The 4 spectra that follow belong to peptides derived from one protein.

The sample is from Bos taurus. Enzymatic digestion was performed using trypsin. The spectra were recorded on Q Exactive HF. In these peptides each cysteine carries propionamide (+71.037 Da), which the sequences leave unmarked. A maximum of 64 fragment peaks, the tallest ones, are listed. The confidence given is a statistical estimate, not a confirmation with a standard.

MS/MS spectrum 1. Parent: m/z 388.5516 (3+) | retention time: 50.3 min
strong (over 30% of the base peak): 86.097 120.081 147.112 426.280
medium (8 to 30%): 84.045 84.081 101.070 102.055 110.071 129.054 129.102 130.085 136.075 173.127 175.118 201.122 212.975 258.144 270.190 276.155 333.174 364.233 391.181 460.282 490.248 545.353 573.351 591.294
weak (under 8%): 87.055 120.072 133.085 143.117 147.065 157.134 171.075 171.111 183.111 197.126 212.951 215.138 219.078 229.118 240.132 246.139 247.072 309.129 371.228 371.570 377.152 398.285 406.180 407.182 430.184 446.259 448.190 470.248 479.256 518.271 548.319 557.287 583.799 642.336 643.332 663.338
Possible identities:
1. RLVGFTVDEK: 99%
What each peak is:
immonium E-H2O 84.045
immonium K-NH3 84.081
immonium L/I 86.097
immonium E 102.055
immonium F 120.081
y1-H2O 129.102
y1-NH3 130.085
y1 147.112
int. TV-CO 173.127
int. TV-H2O 183.111
int. TV 201.122
y2-H2O 258.144
b2 270.190
y2 276.155
y3 391.181
a4 398.285
b4 426.280
y4 490.248
a5 545.353
b5 573.351
y5 591.294

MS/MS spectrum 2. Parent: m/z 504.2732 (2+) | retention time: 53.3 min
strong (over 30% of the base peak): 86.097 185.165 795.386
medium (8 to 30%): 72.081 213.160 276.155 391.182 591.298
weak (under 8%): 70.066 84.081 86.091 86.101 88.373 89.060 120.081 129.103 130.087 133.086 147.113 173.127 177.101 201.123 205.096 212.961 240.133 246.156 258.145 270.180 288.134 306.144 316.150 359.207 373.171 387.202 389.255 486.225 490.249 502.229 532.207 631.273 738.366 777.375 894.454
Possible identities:
1. LVGFTVDEK: 99%
What each peak is:
immonium V 72.081
immonium K-NH3 84.081
immonium L/I 86.097
immonium F 120.081
y1-H2O 129.103
y1-NH3 130.087
y1 147.113
int. TV-CO 173.127
int. GF-CO 177.101
a2 185.165
int. TV 201.123
int. GF 205.096
b2 213.160
y2-H2O 258.145
b3 270.180
y2 276.155
int. GFT-H2O 288.134
int. GFT 306.144
int. TVD 316.150
y3-H2O 373.171
y3 391.182
y4 490.249
y5 591.298
y6 738.366
y7-H2O 777.375
y7 795.386
y8 894.454

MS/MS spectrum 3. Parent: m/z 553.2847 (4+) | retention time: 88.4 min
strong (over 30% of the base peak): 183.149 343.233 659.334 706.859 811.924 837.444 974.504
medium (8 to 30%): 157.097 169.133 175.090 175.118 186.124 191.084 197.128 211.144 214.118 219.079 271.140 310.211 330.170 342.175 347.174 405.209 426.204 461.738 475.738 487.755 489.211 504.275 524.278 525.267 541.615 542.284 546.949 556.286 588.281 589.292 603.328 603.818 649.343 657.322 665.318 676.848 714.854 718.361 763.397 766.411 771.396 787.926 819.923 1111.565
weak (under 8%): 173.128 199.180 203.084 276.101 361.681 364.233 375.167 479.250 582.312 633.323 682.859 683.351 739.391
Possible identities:
1. M(ox)AGVNVPLVAMHHAYVVTER: 99%
What each peak is:
y1 175.118
a2 191.084
b2 219.079
int. GVN 271.140
b3 276.101
int. VPL 310.211
int. AGVN 342.175
a4 347.174
b4 375.167
y3 405.209
y8++ 487.755
b5 489.211
y4 504.275
b6-CH4SO 524.278
y14+++ 541.615
y9++ 556.286
b6 588.281
int. PLVAMH 649.343
y11++ 657.322
y12++ 706.859
y13++ 763.397
y6 766.411
y14++ 811.924
y7 837.444
y8 974.504
y9 1111.565

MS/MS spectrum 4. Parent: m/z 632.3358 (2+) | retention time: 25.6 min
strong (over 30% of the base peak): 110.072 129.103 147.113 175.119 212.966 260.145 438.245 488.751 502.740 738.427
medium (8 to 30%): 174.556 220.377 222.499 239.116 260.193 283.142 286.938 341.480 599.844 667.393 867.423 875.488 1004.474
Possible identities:
1. MGVTHAAQAHLK: 99%
What each peak is:
immonium H 110.072
y1-H2O 129.103
y1 147.113
int. TH 239.116
a3 260.145
y2 260.193
y8++ 438.245
b10++ 502.740
y6 667.393
y7 738.427
b9 867.423
y8 875.488
b10 1004.474

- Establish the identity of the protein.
  Sarcosine dehydrogenase (SARDH, E1BB28).

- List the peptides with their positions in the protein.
  MAGVNVPLVAMHHAYVVTER (282-301), RLVGFTVDEK (825-834), LVGFTVDEK (826-834), MGVTHAAQAHLK (894-905).

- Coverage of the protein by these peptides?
  42/919 residues (5%).